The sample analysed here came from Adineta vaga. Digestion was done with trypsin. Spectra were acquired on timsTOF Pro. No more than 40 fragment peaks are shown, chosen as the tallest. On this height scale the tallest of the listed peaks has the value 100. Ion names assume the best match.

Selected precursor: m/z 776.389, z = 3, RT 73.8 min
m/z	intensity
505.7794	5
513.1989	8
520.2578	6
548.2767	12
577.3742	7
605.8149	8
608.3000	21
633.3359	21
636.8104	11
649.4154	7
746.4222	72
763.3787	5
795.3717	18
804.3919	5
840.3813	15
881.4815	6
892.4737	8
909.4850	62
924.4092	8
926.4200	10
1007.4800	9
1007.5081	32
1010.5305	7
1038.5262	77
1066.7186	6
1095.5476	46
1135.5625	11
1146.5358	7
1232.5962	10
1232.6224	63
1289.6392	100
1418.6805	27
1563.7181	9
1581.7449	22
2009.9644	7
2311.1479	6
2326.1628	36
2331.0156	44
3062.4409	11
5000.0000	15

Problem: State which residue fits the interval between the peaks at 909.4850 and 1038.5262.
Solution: The distance between the peaks is 129.0412, which fits the residue mass of glutamate (E), 129.0426.

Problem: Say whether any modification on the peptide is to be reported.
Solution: No modification to report.

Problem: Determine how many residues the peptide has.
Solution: Peptide length = 20 residues.

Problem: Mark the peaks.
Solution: 577.3742 = y5; 892.4737 = y8; 1007.5081 = y9; 1135.5625 = y10; 1232.6224 = y11; 1289.6392 = y12; 1418.6805 = y13; 1581.7449 = y14; 633.3359 = b5; 746.4222 = b6; 909.4850 = b7; 1038.5262 = b8; 1095.5476 = b9; 548.2767 = b9 2+; 840.3813 = b14 2+; 608.3000 = y11-NH3 2+; 636.8104 = y12-NH3 2+; 1010.5305 = a8

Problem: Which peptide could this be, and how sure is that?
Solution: YRAELLYEGPQDDEAFLGIK
Confidence: 99%
Next best: none in contention

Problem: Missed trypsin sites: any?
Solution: The peptide has 1, after R2.

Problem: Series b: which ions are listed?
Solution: b5, b6, b7, b8, b9 and b14.